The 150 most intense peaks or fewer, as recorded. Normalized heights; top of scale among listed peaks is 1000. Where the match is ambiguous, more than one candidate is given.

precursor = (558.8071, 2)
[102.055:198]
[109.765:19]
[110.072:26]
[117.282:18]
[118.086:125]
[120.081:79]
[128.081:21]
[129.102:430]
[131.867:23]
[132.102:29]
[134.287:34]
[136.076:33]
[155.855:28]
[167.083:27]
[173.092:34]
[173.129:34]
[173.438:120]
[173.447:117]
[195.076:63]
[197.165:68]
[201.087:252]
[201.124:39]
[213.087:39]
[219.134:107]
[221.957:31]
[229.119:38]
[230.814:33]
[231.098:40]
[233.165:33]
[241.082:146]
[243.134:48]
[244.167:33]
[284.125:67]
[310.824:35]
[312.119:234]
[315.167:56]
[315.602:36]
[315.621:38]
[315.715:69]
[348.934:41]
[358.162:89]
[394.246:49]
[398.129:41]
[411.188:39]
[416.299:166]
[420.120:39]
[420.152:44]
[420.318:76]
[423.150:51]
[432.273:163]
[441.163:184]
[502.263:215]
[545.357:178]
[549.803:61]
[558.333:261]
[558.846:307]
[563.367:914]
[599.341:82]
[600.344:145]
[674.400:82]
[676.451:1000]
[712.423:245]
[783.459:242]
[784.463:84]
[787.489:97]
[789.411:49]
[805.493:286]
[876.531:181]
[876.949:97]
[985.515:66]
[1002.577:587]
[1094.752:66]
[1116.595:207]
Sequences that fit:
1. [Gln->pyro-Glu]-QEAELFRKI (0.99)
PTMs: cyclisation to pyroglutamate on the N-terminus
Share of listed intensity explained: 48%
Backbone bonds with an ion: 6 of 8
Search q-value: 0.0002
Source protein: Protein FAM161B (FAM161B, Q96MY7)
Protein positions: 308-316
Species: Homo sapiens
Precursor neutral mass: 1115.600 Da
Order not shown by the fragments: Q1-E2, R7-K8
Peak annotations: 132.10 (y1), 416.30 (y3), 563.37 (y4), 676.45 (y5), 805.49 (y6), 876.53 (y7), 241.08 (b2), 312.12 (b3), 441.16 (b4), 985.52 (b8), 545.36 (y4-H2O), 787.49 (y6-H2O), 394.25 (y6-H2O 2+), 423.15 (b4-H2O), 213.09 (a2), 284.13 (a3), 549.80 (precursor-H2O 2+), 173.09 (int. EA-CO), 201.09 (int. EA), 243.13 (int. EL), 432.27 (int. FRK), 102.06 (imm. E), 120.08 (imm. F)

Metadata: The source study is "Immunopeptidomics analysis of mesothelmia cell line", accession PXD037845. The sample comes from Homo sapiens. Note that the peptides were measured with no protease digestion. Mass spectrometer: Orbitrap Fusion.